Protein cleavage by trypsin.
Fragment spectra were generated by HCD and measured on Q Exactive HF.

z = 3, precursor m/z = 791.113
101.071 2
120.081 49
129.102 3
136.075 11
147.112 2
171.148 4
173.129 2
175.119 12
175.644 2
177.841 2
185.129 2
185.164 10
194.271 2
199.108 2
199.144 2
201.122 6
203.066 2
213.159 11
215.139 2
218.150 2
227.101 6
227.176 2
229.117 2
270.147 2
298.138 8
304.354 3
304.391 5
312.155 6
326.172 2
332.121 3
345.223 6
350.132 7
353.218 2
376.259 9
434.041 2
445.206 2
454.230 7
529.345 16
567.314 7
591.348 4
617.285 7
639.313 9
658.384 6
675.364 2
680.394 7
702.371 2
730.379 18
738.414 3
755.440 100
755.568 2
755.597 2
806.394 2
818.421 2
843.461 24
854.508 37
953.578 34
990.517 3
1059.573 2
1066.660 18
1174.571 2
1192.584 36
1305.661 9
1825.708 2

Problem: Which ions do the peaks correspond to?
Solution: imm. F 120.081, imm. Y 136.075, int. VV-CO 171.148, y1+ 175.119, int. AI 185.129, int. LV-CO 185.164, int. PE-CO 199.108, int. VV 199.144, int. DI-CO 201.122, int. SD 203.066, int. LV 213.159, int. PE 227.101, int. IL 227.176, int. DI 229.117, int. PEA 298.138, int. PVD 312.155, int. VPE 326.172, int. FSD-H2O 332.121, y3+ 345.223, int. FSD 350.132, int. PVDAA 454.230, y5+ 529.345, int. PVDAAI 567.314, b6+ 617.285, y6+ 658.384, b7+ 730.379, y7-NH3+ 738.414, y7+ 755.440, b8+ 843.461, y8+ 854.508, y9+ 953.578, b9+ 990.517, y10+ 1066.660, b11-H2O+ 1174.571, b11+ 1192.584, b12+ 1305.661

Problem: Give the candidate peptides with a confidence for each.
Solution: YPVDAAILFSDILVVPEALGIR (confidence 99%)

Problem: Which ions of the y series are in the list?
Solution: y1, y3, y5, y6, y7, y8, y9 and y10.

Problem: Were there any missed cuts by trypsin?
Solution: None.

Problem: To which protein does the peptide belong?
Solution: Uroporphyrinogen decarboxylase (URO-D) domain-containing protein (PCOR1329_LOCUS36692, A0ABN9T8T9, Prorocentrum cordatum), residues 341 to 362.